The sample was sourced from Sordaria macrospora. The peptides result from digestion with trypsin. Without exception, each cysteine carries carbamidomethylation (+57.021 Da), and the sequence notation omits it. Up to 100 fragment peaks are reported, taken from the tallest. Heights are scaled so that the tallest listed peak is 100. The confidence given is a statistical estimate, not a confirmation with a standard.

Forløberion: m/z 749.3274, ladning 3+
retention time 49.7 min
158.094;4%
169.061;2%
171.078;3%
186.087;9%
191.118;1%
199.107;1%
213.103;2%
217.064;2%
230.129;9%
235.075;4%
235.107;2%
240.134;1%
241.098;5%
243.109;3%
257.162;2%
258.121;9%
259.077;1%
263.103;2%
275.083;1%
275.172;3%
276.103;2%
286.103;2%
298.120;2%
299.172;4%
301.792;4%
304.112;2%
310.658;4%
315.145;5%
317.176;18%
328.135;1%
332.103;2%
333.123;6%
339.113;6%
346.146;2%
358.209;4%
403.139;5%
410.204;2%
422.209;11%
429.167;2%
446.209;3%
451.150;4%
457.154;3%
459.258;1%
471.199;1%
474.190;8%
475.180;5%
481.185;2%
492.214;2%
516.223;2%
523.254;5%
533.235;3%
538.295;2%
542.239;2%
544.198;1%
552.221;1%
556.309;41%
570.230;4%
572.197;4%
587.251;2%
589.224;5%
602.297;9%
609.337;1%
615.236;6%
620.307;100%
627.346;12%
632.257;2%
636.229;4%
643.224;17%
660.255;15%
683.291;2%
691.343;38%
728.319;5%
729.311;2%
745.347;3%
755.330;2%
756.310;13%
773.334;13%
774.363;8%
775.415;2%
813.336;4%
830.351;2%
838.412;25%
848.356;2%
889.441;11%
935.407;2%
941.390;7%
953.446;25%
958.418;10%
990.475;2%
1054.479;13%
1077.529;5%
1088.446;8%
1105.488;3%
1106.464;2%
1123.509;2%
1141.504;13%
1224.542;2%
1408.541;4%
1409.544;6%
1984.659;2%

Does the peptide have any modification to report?
Yes, the peptide has oxidation on M10 and oxidation on M18.

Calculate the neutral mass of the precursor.
M = (m/z − 1.00728) × 3 = 2244.960 Da.

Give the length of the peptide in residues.
Its length is 20 residues.

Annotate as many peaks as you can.
275.172 (y2); 422.209 (y3); 523.254 (y4); 620.307 (y5); 310.658 (y5 2+); 691.343 (y6); 838.412 (y7); 953.446 (y8); 1054.479 (y9); 1141.504 (y10); 258.121 (b2); 315.145 (b3); 475.180 (b4); 589.224 (b5); 660.255 (b6); 773.334 (b7); 830.351 (b8); 958.418 (b9); 1408.541 (b13); 257.162 (y2-H2O); 358.209 (y3-CH4SO); 459.258 (y4-CH4SO); 556.309 (y5-CH4SO); 602.297 (y5-H2O); 627.346 (y6-CH4SO); 889.441 (y8-CH4SO); 1123.509 (y10-H2O); 728.319 (y13-H2O 2+); 572.197 (b5-NH3); 643.224 (b6-NH3); 755.330 (b7-H2O); 756.310 (b7-NH3); 813.336 (b8-NH3); 941.390 (b9-NH3); 1088.446 (b10-NH3); 230.129 (a2); 632.257 (a6); 745.347 (a7); 158.094 (internal NA-CO); 186.087 (internal NA); 199.107 (internal PT); 217.064 (internal M[Oxidation]S-H2O); 235.075 (internal M[Oxidation]S); 235.107 (internal DF-CO); 263.103 (internal DF); 276.103 (internal QM[Oxidation]); 286.103 (internal STD-H2O); 299.172 (internal NAL); 304.112 (internal STD); 332.103 (internal GCN); 333.123 (internal GQM[Oxidation]); 403.139 (internal AGCN); 446.209 (internal LGQM[Oxidation]); 451.150 (internal M[Oxidation]STD); 1409.544 (b13 isotope)

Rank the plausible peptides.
{"WAGCNALGQM[Oxidation]STDFAPTM[Oxidation]QK": "99%"}

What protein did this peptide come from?
Importin N-terminal domain-containing protein (SMACR_03526, A0A8S9A677), residues 430 to 449.